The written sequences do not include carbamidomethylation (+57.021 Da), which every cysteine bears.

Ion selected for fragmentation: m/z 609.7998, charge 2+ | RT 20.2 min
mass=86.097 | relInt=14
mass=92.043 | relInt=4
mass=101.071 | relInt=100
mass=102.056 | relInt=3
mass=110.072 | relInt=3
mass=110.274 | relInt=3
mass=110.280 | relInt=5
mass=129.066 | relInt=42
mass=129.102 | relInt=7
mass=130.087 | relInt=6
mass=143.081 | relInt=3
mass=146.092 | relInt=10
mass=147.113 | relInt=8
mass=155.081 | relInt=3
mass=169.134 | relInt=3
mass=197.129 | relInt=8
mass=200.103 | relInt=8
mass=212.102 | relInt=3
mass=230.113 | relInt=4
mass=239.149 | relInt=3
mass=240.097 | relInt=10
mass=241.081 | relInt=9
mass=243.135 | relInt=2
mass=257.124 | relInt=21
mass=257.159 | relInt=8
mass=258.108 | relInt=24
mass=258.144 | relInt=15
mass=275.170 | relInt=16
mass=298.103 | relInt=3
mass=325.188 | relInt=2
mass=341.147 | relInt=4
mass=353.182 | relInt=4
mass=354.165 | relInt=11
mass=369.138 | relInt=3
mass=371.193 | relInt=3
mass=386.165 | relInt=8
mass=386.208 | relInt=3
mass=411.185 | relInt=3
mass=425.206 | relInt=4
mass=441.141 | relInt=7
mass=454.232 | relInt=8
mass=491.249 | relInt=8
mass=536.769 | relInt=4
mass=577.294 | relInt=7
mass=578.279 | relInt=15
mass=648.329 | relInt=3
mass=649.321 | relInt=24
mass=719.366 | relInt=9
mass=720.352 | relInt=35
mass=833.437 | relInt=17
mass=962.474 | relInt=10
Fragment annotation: imm. L/I 86.097, a2 101.071, imm. E 102.056, b2 129.066, y1-H2O 129.102, y1-NH3 130.087, int AA 143.081, y1 147.113, int AQ 200.103, int AAS-H2O 212.102, int AAS 230.113, b3-NH3 240.097, int EL 243.135, b3 257.124, y2-H2O 257.159, int QE 258.108, y2-NH3 258.144, y2 275.170, int QEL-H2O 353.182, b4-NH3 369.138, int QEL 371.193, b4 386.165, y4 491.249, y10-H2O(2+) 536.769, y5 578.279, y6 649.321, y7 720.352, y8 833.437, y9 962.474
Candidate sequences: {"GAQELAASSQ(deam)QK": "fairly high"}
Molecular formula: C49H83N15O21; Precursor mass error: -3.1 ppm; Intensity explained: 79%; Bonds covered: 9 of 11; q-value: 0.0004; Species: Homo sapiens; Observed mass: 1217.585 Da; Stretches of unproven order: G1-A2, S9-Q10

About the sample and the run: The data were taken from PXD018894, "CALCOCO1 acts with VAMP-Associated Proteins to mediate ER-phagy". Sample source (organism): Homo sapiens. Proteolysis: trypsin. Instrument and fragmentation method: Q Exactive, HCD.